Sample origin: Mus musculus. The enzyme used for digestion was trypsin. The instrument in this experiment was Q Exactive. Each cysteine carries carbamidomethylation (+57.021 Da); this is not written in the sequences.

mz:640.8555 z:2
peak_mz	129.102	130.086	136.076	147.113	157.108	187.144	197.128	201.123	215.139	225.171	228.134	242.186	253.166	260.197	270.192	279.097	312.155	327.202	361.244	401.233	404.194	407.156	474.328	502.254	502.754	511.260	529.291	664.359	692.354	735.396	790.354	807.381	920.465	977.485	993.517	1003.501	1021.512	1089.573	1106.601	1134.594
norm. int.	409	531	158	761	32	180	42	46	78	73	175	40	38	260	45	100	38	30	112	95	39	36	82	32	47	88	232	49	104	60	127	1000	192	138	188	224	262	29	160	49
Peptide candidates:
1) RLMQYDITIK, probability 0.99
Modified residues: none
Molecular formula: C57H97N15O16S
Theoretical neutral mass: 1279.6958 Da
Precursor error: +0.5 ppm
Bonds covered: 8 of 9
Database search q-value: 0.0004
Organism: Mus musculus
Order not fixed by the main ion series: R1-L2
Labelled peaks: 129.102 = y1-H2O; 130.086 = y1-NH3; 136.076 = Y immonium; 147.113 = y1; 187.144 = internal IT-CO; 197.128 = internal IT-H2O; 215.139 = internal IT; 242.186 = y2-H2O; 253.166 = b2-NH3; 260.197 = y2; 270.192 = b2; 279.097 = internal YD; 361.244 = y3; 401.233 = b3; 404.194 = b6++; 407.156 = internal QYD; 474.328 = y4; 502.254 = b8-H2O++; 511.260 = b8++; 529.291 = b4; 664.359 = a5; 692.354 = b5; 735.396 = y6-NH3; 790.354 = b6-NH3; 807.381 = b6; 920.465 = b7; 993.517 = a8; 1003.501 = b8-H2O; 1021.512 = b8; 1106.601 = a9; 1134.594 = b9